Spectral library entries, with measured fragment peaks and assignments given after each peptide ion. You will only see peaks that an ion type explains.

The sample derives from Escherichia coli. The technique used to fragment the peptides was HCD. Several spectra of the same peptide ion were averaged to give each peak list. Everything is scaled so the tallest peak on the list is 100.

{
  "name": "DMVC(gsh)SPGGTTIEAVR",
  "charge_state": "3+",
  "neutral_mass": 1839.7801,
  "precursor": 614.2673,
  "mzs": [219.080, 474.269, 1000.554, 247.075, 175.120, 587.354, 688.401, 345.226, 903.495, 500.776, 1087.577, 491.771, 846.470, 314.176],
  "intensities": [100, 95, 74, 63, 59, 52, 43, 32, 24, 21, 20, 14, 14, 14],
  "annotation": ["a2", "y4", "y10", "b2", "y1", "y5", "y6", "y3", "y9", "y10²⁺", "y11", "y10-H2O²⁺", "y8", "IEA internal"]
}
P(correct): 99%

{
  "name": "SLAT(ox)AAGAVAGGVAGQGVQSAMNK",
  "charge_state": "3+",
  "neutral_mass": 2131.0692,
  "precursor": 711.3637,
  "mzs": [173.129, 1019.495, 201.124, 834.415, 1090.533, 678.325, 261.156, 550.266, 272.161, 147.113, 392.197, 463.235, 1303.645, 661.293, 777.396, 460.241, 1374.684, 244.130, 254.150],
  "intensities": [100, 85, 83, 83, 66, 48, 46, 44, 37, 27, 26, 22, 22, 20, 19, 19, 19, 17, 16],
  "annotation": ["a2", "y10", "b2", "y8", "y11", "y6", "y2", "y5", "b3", "y1", "y3", "y4", "y14", "y6-NH3", "y7", "b5", "y15", "y2-NH3", "b3-H2O"]
}
P(correct): 99%